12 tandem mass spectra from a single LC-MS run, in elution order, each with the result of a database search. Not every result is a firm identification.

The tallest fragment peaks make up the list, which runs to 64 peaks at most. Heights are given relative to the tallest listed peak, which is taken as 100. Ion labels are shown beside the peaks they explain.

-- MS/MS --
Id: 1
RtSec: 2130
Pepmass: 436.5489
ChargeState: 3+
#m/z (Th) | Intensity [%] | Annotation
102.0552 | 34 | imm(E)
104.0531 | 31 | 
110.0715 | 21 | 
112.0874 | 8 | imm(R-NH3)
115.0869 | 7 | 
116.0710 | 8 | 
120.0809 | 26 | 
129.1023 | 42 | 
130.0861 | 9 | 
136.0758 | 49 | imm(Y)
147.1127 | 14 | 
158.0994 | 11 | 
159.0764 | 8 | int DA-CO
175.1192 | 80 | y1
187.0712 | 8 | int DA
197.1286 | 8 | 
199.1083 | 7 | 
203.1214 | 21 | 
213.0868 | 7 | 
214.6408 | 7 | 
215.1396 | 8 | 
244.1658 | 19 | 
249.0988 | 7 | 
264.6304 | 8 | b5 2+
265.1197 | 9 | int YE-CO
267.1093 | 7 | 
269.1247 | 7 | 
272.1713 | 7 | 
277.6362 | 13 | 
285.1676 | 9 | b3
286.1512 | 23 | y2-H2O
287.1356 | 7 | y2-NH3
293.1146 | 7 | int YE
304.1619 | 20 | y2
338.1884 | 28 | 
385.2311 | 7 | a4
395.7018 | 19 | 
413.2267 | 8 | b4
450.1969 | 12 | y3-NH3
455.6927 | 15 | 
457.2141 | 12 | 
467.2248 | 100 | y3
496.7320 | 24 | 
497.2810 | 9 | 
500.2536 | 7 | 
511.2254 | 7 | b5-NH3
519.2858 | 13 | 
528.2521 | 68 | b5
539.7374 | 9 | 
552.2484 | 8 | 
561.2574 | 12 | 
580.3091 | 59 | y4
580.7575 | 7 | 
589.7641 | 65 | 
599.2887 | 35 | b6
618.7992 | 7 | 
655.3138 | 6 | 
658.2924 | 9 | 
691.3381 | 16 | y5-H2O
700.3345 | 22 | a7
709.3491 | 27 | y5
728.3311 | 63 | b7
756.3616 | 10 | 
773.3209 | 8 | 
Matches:
- GGR(me)QDAEIYER, probability 0.80
- something unlisted, probability 0.20
Observed mass: 1306.625 Da

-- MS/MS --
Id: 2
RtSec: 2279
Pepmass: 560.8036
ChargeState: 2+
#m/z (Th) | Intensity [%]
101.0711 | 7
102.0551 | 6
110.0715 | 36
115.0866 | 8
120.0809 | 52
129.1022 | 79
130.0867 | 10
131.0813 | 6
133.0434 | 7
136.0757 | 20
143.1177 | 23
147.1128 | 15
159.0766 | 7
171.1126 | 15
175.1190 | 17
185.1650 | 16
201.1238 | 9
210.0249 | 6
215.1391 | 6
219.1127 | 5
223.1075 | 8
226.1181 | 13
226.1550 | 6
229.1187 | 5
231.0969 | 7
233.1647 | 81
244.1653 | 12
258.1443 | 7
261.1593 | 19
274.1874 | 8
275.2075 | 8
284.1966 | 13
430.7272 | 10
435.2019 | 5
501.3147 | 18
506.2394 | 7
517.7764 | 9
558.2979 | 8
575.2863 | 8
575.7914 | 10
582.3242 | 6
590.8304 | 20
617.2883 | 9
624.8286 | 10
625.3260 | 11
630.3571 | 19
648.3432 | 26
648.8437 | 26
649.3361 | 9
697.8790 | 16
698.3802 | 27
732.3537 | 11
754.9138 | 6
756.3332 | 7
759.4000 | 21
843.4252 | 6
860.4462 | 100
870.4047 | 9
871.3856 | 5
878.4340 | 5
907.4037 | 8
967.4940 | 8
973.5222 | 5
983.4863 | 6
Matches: none found
Observed mass: 1119.593 Da

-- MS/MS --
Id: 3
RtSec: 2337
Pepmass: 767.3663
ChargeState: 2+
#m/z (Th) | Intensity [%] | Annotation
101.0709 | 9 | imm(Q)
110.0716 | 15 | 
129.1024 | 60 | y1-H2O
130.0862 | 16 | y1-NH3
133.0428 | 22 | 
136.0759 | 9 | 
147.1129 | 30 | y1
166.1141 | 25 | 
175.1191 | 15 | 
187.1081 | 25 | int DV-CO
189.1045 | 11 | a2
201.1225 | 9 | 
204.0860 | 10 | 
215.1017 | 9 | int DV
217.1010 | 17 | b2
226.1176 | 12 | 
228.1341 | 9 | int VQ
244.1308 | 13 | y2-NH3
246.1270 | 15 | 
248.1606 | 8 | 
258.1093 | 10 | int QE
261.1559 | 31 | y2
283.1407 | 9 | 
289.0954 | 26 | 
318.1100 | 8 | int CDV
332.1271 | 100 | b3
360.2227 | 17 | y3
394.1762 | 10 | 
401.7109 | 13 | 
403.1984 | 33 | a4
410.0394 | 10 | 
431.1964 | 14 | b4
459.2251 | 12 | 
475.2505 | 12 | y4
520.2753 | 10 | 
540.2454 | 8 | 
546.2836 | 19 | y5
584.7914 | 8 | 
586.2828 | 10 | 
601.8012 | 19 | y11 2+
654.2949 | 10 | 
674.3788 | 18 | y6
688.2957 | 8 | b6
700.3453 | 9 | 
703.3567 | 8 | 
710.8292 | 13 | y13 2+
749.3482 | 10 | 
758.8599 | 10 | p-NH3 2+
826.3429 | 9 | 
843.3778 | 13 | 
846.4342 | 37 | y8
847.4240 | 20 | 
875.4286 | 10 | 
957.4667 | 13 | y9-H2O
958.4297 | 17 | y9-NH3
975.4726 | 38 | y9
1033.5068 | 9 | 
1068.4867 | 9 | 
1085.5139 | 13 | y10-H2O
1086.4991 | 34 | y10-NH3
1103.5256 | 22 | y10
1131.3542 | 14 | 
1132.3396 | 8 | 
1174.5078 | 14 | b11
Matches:
- ICDVQEGDKADVNK, probability 0.99
PTMs: none
Molecular formula: C62H104N18O25S
Precursor mass error: +2.6 ppm
Share of listed intensity explained: 64%
Source protein: Aldehyde dehydrogenase (DPMN_143499, A0A9D4GH85)
Observed mass: 1532.718 Da

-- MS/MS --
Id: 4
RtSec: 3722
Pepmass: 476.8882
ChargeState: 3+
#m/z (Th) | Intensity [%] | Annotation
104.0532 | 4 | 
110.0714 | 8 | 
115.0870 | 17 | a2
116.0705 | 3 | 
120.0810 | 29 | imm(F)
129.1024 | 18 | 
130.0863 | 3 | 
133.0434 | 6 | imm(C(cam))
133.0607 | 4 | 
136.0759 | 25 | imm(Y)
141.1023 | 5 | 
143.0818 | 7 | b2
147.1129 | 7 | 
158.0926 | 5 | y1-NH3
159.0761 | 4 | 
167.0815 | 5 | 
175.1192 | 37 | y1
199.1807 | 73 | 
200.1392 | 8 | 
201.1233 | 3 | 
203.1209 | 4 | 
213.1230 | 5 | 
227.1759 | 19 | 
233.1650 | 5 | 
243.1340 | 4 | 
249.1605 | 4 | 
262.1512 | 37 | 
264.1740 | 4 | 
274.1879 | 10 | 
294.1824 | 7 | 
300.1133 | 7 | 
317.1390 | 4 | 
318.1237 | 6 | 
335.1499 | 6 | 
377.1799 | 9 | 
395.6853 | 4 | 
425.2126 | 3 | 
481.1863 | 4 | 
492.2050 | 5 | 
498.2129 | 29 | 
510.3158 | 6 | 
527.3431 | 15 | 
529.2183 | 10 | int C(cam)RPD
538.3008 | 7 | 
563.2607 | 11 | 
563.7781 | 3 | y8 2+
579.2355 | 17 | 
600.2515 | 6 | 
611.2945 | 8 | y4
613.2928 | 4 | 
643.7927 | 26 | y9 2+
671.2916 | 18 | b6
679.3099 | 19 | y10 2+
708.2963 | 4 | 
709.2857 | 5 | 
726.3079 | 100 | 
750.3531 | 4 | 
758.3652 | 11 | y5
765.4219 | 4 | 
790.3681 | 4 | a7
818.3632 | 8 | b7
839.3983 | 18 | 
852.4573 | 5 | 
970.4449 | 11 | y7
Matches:
- AAC(cam)RPDFVYC(pam)R, probability 0.70
- something unlisted, probability 0.30
Observed mass: 1427.643 Da

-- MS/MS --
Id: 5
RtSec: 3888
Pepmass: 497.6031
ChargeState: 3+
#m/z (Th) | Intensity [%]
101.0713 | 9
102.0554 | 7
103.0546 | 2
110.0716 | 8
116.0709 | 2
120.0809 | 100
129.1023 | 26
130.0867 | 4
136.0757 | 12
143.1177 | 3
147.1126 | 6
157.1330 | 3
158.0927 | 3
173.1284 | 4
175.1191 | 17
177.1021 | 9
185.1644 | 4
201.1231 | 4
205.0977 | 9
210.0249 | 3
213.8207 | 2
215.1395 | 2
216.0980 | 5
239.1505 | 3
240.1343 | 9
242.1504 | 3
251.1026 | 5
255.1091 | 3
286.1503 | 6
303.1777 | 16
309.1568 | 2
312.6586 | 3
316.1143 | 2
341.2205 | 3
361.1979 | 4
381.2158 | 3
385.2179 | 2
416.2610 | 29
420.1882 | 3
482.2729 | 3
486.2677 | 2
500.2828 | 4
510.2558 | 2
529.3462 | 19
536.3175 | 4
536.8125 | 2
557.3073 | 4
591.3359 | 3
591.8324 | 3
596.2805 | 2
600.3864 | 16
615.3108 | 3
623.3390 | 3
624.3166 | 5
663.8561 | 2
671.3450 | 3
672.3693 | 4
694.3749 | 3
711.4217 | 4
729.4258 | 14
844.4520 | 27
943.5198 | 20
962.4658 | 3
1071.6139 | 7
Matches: unassigned
Observed mass: 1489.787 Da

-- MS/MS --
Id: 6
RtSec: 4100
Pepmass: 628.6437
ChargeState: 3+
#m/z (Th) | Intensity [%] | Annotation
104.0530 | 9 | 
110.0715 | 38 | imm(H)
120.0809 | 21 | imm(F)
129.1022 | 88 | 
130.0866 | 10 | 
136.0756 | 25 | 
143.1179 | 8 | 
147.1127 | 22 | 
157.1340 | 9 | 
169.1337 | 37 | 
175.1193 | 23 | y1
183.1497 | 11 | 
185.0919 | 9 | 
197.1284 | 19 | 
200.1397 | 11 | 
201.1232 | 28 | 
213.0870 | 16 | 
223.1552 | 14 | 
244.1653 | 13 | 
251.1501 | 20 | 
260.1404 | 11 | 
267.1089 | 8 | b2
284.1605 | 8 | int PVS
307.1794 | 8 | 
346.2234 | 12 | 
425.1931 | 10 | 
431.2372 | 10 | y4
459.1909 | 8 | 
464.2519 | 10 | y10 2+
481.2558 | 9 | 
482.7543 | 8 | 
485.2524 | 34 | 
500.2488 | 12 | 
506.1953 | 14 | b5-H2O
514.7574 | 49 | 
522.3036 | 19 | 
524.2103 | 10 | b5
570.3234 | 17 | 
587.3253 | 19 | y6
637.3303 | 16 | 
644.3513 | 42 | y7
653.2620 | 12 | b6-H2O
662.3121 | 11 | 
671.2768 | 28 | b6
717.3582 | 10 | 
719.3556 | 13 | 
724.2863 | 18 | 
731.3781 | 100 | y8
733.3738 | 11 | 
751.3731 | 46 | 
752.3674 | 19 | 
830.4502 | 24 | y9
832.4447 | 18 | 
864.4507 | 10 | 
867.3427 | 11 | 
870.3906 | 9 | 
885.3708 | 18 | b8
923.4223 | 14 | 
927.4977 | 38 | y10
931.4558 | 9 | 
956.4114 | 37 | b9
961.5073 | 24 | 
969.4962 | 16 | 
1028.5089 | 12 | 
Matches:
- Q(deam)HGAEFVDAPVSGGVNAAR as its M+1 isotope, probability 0.90
PTMs: deamidation on Q1
Molecular formula: C80H123N25O28
Share of listed intensity explained: 36%
Source protein: 3-hydroxyisobutyrate dehydrogenase (DPMN_176093, A0A9D4EAB0)
Observed mass: 1882.909 Da (M+1 peak)

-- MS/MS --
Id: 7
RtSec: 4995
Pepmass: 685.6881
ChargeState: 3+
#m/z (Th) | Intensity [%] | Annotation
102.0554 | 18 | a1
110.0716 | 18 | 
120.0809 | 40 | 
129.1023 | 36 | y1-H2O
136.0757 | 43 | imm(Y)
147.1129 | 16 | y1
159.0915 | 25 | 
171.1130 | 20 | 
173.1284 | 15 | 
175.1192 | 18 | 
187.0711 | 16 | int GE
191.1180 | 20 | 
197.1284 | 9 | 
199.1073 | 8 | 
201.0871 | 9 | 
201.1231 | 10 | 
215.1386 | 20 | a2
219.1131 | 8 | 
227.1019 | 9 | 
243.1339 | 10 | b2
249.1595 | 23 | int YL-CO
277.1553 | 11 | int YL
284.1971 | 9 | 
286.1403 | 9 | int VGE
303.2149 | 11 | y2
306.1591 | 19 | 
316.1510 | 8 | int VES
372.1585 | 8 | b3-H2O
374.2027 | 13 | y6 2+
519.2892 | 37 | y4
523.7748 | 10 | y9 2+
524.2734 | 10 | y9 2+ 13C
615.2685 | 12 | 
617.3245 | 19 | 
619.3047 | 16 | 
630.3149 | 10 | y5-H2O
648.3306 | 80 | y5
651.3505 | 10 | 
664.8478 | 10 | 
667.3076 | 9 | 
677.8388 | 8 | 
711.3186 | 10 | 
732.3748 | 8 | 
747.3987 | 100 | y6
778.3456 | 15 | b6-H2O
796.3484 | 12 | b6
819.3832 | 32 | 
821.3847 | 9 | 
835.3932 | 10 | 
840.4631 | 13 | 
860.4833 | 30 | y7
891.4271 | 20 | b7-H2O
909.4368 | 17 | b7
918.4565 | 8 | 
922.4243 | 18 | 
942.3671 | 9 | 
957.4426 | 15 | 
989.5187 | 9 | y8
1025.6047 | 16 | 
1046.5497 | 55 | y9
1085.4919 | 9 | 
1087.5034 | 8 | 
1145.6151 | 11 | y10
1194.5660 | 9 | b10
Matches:
- ELM(ox)KDYLVGEIVESERK as its M+1 isotope, probability 0.99
PTMs: oxidation on M3
Molecular formula: C89H148N22O31S
Share of listed intensity explained: 58%
Source protein: Cytochrome b5 (DPMN_174108, A0A9D4IHK1)
Observed mass: 2054.042 Da (M+1 peak)

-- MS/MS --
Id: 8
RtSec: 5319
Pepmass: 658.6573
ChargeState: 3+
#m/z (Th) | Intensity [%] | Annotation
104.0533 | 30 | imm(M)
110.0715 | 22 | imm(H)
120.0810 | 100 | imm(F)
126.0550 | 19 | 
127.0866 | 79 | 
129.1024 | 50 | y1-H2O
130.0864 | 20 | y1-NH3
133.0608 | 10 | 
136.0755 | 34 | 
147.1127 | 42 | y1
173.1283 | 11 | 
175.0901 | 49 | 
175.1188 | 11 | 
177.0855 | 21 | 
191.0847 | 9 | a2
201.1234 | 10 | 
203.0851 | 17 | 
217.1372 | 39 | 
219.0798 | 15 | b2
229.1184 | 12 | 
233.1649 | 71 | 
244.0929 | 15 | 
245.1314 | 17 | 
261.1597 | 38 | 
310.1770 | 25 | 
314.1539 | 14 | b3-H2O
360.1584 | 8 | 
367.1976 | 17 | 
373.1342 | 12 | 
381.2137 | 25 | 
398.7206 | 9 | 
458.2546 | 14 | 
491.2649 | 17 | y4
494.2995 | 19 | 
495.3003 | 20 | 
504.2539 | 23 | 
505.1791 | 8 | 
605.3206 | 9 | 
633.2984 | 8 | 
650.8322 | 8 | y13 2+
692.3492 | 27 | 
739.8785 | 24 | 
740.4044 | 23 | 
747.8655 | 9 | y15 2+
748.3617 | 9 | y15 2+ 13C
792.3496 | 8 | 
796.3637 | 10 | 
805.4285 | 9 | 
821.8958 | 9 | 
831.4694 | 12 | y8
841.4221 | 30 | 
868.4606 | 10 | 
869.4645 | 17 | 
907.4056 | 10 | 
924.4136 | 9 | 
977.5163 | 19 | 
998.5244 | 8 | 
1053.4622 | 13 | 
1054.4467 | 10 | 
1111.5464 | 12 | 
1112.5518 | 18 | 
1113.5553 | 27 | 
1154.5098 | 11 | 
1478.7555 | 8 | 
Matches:
- MSIFGHSMGGHGALVC(cam)ALK as its M+1 isotope, probability 0.90
PTMs: carbamidomethylation on C16
Molecular formula: C85H137N25O23S3
Share of listed intensity explained: 27%
Source protein: S-formylglutathione hydrolase (DPMN_143380, A0A9D4JJM2)
Observed mass: 1972.950 Da (M+1 peak)

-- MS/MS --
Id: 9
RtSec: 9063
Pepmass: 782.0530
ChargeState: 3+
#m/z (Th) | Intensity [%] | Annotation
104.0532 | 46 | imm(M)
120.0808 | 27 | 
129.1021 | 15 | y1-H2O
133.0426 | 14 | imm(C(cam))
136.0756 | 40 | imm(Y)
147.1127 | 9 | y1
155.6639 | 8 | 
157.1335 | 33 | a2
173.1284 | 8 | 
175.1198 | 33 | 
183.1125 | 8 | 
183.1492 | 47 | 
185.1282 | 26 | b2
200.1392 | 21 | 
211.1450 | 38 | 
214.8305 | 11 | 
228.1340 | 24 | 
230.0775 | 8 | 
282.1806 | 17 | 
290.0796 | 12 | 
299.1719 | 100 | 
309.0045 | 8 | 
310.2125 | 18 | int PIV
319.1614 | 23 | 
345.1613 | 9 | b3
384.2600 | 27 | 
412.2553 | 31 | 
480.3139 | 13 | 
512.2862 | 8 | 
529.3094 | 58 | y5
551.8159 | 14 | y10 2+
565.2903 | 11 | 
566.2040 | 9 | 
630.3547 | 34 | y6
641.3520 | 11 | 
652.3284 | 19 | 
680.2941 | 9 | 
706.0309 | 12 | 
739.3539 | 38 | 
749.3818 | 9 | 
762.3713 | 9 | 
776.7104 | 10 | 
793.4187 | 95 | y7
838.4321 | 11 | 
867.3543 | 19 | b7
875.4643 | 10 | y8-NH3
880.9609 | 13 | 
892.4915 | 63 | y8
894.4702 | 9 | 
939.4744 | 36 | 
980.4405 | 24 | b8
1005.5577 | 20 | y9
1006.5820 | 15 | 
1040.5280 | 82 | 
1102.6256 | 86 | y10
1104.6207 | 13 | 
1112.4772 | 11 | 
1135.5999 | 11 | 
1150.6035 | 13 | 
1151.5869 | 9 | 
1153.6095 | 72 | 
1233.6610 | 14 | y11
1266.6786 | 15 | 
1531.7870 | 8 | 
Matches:
- ALC(cam)EYTELMMPIVYTPT(fo)VGK, probability 0.85
- something unlisted, probability 0.15
PTMs: carbamidomethylation on C3 and formylation on T17
Molecular formula: C105H166N22O32S3
Precursor mass error: +7.3 ppm
Share of listed intensity explained: 41%
Source protein: Malic enzyme N-terminal domain-containing protein (DPMN_050876, A0A9D4CID9)
Observed mass: 2343.137 Da

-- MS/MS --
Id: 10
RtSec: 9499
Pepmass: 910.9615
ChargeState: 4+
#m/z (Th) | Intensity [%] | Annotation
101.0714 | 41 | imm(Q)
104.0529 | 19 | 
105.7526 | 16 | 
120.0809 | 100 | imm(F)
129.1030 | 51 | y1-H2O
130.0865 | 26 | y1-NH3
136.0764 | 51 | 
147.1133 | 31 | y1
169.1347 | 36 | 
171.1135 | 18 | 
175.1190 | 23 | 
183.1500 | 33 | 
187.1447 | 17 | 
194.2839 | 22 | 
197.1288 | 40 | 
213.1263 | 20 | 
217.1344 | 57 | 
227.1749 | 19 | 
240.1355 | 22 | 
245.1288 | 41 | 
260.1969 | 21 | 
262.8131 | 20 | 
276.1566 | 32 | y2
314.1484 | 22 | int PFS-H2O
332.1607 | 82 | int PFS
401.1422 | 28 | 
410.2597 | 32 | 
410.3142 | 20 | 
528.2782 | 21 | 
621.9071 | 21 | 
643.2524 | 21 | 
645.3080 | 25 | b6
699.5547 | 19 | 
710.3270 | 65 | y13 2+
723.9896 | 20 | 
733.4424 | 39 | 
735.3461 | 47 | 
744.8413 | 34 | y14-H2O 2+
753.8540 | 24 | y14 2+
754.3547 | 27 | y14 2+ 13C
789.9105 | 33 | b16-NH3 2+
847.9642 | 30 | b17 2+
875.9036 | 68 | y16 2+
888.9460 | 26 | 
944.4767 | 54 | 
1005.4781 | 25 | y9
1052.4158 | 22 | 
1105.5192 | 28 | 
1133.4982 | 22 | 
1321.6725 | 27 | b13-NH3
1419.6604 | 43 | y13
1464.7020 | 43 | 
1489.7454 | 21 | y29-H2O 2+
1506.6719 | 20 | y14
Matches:
- TSQSQLTSVVHGILSGVPVPFSPTDTNAC(cam)N(deam)GIVEK, probability 0.50
- TSQSQLTSVVHGILSGVPVPFSPTDTN(deam)AC(cam)NGIVEK, probability 0.10
- something unlisted, probability 0.40
The peaks do not settle the modification site.
Observed mass: 3639.817 Da

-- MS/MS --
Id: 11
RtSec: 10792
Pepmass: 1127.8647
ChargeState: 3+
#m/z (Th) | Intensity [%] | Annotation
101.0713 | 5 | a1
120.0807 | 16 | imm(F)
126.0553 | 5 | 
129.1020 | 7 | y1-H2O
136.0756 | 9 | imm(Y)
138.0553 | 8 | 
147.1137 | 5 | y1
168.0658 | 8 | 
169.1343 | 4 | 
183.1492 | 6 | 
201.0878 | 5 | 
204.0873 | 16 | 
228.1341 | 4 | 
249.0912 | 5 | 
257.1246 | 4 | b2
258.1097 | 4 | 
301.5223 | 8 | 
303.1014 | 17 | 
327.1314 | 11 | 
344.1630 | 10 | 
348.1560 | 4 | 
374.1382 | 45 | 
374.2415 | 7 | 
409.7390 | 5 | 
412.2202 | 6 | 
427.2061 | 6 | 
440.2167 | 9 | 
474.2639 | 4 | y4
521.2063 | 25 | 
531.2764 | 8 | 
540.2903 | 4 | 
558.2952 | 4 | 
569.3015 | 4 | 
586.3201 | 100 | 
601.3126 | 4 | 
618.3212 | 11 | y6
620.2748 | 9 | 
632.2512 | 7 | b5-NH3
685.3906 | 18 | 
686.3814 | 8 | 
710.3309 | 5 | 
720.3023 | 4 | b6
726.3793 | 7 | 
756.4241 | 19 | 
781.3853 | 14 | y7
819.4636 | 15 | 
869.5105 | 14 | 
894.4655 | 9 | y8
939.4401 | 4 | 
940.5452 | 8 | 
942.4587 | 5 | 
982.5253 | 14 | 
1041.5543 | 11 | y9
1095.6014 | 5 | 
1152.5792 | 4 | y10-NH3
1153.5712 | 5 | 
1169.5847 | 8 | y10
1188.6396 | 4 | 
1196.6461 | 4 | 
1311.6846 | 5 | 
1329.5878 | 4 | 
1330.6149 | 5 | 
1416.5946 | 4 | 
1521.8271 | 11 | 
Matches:
- QQFNMAC(cam)VQEFAEAPVM(ox)TIQFLYSGAQQK as its M+1 isotope, probability 0.80
- something unlisted, probability 0.20
Observed mass: 3380.572 Da (M+1 peak)

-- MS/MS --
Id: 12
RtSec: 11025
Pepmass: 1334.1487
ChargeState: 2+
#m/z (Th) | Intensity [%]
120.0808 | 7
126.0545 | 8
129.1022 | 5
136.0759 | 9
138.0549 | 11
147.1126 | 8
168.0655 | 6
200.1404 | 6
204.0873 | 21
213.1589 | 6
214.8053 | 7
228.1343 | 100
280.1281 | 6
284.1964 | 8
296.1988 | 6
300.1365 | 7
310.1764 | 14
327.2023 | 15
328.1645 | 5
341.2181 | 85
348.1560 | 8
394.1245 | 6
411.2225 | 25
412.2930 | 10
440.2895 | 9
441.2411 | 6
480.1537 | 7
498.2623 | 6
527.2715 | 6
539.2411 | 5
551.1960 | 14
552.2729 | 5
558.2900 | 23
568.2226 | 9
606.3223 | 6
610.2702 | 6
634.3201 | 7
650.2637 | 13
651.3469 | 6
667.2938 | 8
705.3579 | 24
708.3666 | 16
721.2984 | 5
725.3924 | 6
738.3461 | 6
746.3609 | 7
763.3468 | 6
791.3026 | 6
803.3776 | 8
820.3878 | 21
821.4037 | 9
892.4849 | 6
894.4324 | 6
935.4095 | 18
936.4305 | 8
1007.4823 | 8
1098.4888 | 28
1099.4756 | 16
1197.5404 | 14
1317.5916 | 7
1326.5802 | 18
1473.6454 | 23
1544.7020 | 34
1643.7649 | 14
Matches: no reliable match
Observed mass: 2666.283 Da

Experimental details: The origin of the sample is Dreissena rostriformis bugensis. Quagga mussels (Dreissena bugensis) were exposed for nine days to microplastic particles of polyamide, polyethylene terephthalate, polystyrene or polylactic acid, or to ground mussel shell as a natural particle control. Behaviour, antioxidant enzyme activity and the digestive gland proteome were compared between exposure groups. Experimental condition: material: digestive gland. The protease here was trypsin. Spectra were acquired on Q Exactive HF-X.